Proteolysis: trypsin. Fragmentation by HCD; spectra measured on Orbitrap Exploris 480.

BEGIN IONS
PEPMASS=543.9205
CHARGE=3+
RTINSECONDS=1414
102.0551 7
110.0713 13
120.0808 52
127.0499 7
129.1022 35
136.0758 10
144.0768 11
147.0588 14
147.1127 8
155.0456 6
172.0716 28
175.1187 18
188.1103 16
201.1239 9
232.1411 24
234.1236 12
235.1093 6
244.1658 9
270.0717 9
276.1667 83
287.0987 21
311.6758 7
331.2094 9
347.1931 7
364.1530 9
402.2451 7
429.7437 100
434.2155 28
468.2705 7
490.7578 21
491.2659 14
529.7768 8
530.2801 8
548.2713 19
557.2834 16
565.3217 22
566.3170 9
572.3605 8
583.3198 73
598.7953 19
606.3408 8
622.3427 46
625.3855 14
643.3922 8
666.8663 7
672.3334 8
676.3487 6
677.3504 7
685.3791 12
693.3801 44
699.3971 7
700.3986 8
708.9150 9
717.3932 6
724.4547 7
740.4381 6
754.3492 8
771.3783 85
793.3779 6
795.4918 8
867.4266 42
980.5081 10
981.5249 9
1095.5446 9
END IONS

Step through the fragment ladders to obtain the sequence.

The neutral mass of the precursor (m/z 543.9205, 3+) is 1628.740 Da.

With water plus a proton (19.018) as the starting point, the y ladder from the C-terminus reads:
y1 175.1187: +156.1009 = R
y2 232.1411: +57.0224 = G
y3 331.2094: +99.0683 = V
y4 468.2705: +137.0611 = H
y5 565.3217: +97.0512 = P
y6 622.3427: +57.0210 = G
y7 693.3801: +71.0374 = A
y? 867.4266: +174.0465 = tentatively A + C, or S + S, order unknown
y? 980.5081: +113.0815 = L/I
y? 1095.5446: +115.0365 = D
What remains between the final y ion and the whole peptide (MH+)? 534.20 = a gap of unknown composition

b series read N-terminus first; origin at a proton (1.007):
b2 172.0716: +171.0643 = tentatively G + N, order unknown
b3 287.0987: +115.0271 = D

The complement of y 1095.5446 lies 248.11 from b 287.0987: tentatively F + T, order unknown

Reading, N- to C-terminus: <171.0643>D<248.11>DL<174.0465>AGPHVGR (unresolved stretches are given as masses). Leu and Ile weigh the same, so both are written L.

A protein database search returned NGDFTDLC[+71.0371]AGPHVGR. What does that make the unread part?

Gap 171.0643 -> NG (171.064)
Gap 248.11 -> FT (248.116)
Gap 174.0465 -> C[+71.0371] (174.046)
Total: 1628.737 Da calculated, 1628.740 Da from the precursor.

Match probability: 0.90
Peak identities: 120.08 (immonium F), 622.34 (y6+), 693.38 (y7+), 867.43 (y8+), 434.22 (y8++), 172.07 (b2+), 232.14 (y2+), 565.32 (y5+), 287.10 (b3+), 490.76 (y9++), 548.27 (y10++), 598.80 (y11++), 175.12 (y1+), 110.07 (immonium H), 144.08 (a2+), 980.51 (y9+), 270.07 (b3-NH3+), 331.21 (y3+), 1095.54 (y10+), 364.15 (internal DFT), 672.33 (y12++), 311.68 (y6++), 468.27 (y4+), 347.19 (y7++), 676.35 (y7-NH3+), 155.05 (b2-NH3+)